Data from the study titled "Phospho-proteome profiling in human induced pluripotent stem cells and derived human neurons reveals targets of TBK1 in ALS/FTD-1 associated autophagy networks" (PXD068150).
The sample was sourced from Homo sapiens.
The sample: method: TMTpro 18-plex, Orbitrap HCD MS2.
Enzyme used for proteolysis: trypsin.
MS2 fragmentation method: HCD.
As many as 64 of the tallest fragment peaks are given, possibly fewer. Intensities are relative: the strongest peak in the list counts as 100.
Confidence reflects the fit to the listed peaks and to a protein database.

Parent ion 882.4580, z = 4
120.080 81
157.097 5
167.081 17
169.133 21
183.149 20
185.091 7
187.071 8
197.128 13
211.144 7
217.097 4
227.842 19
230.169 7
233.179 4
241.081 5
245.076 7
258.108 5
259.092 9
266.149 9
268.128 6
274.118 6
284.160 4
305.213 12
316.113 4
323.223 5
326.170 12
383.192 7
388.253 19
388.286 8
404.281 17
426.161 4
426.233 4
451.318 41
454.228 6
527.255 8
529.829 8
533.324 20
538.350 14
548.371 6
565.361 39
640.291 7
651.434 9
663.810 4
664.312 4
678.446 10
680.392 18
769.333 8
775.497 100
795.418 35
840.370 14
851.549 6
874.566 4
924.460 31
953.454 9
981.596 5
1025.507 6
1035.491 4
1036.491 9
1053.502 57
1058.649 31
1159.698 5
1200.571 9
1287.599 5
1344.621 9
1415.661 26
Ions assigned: [(120.080, "imm(F)"), (157.097, "internal PS-CO"), (167.081, "internal PS-H2O"), (169.133, "internal PV-CO"), (183.149, "internal PI-CO"), (185.091, "internal PS"), (187.071, "internal EG"), (197.128, "internal PV"), (211.144, "internal PI"), (241.081, "internal EE-H2O"), (245.076, "internal DE"), (258.108, "internal EGA"), (259.092, "internal EE"), (266.149, "internal PSV-H2O"), (284.160, "internal PSV"), (305.213, "cleaved tag"), (316.113, "internal GEE"), (326.170, "internal PVE"), (383.192, "internal PVEG"), (388.253, "y4++"), (404.281, "b1"), (451.318, "y1"), (454.228, "internal PVEGA"), (529.829, "y7++"), (533.324, "b2"), (565.361, "y2"), (678.446, "y3"), (680.392, "b3"), (775.497, "y4"), (795.418, "b4"), (874.566, "y5"), (924.460, "b5"), (1025.507, "a6"), (1035.491, "b6-H2O"), (1053.502, "b6"), (1058.649, "y7"), (1159.698, "y8"), (1200.571, "b7"), (1287.599, "b8"), (1344.621, "b9"), (1415.661, "b10")]
Match: (+304.21)-VEFDEEFSGAPVEGAGEEALTPSVPINK(+304.21)
Reliability: confident
Alternative assignments: none close
Mods: a TMTpro tag on the N-terminus and a TMTpro tag on K28 | Calculated mass: 3525.8012 Da | Error: +0.5 ppm | Cleavages seen: 17 of 27 | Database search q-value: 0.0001 | Taxon: Homo sapiens | Precursor neutral mass: 3525.803 Da